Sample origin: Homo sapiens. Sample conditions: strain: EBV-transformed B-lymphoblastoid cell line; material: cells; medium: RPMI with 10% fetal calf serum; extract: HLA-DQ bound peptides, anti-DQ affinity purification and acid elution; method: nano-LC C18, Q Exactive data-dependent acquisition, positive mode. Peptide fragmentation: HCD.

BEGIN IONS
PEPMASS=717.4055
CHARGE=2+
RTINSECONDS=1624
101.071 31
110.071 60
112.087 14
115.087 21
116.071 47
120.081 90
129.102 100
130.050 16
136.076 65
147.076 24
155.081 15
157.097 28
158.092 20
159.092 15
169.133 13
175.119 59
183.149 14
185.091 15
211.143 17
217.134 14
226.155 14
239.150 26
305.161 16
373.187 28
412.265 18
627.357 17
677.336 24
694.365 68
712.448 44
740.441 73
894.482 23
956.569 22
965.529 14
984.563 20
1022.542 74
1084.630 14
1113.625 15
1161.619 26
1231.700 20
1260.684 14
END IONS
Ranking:
* GVVRGASIPFQFR - 0.99
Modified residues: none
Monoisotopic mass: 1432.7939 Da
Intensity explained: 68%
Cleavages seen: 8 of 12
Protein's organism: Homo sapiens
What each peak is: 175.119 y1, 694.365 y5, 894.482 y7, 965.529 y8, 1022.542 y9, 157.097 b2, 412.265 b4, 627.357 b7, 740.441 b8, 984.563 b10, 158.092 y1-NH3, 305.161 y2-NH3, 677.336 y5-NH3, 1161.619 y10-NH3, 1260.684 y11-NH3, 129.102 a2, 712.448 a8, 956.569 a10, 183.149 int. IP-CO, 211.143 int. IP, 373.187 int. PFQ, 101.071 imm. Q, 112.087 imm. R-NH3, 120.081 imm. F